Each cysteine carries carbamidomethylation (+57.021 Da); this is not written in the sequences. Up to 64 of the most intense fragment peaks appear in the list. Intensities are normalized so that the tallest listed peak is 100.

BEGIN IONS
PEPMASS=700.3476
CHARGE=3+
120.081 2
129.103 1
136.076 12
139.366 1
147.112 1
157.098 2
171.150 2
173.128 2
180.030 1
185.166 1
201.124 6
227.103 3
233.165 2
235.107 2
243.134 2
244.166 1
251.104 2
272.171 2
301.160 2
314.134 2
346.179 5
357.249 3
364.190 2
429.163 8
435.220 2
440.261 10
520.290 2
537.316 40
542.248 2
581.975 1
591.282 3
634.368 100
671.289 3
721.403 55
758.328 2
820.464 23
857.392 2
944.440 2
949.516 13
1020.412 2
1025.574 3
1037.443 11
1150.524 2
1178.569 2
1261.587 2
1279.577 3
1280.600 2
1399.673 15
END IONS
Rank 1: LSYASSPESDLEVSPPPAPR, probability 99%
Formula: C92H143N23O33; Calculated mass: 2098.0219 Da; Mass error: -0.4 ppm; Explained intensity: 86%; Order taken from the database: L1-S2, S5-D10, P17-A18, P19-R20
Ions assigned:
mz,ion
136.076,Y immonium
173.128,a2
201.124,b2
227.103,int. PE
235.107,int. YA
243.134,int. LE
251.104,int. SY
272.171,y2
314.134,int. SPE
346.179,b3-18
364.190,b3
429.163,int. PESD
435.220,b4
440.261,y4
520.290,y5-17
537.316,y5
542.248,int. PESDL
591.282,b6-18
634.368,y6
671.289,int. PESDLE
721.403,y7
820.464,y8
949.516,y9
1037.443,b10
1150.524,b11
1279.577,b12

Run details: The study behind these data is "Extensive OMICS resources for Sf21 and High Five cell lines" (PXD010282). Species listed for the study: Spodoptera frugiperda and Trichoplusia ni. Recorded for this sample: strain: High Five; material: cells; extract: tryptic peptides, high pH reversed-phase prefractionated; method: MaxQuant Andromeda peak list, HCD FTMS. Proteolysis: trypsin. Peaks come from MaxQuant's processed lists, in which most multiply charged fragments are given as 1+.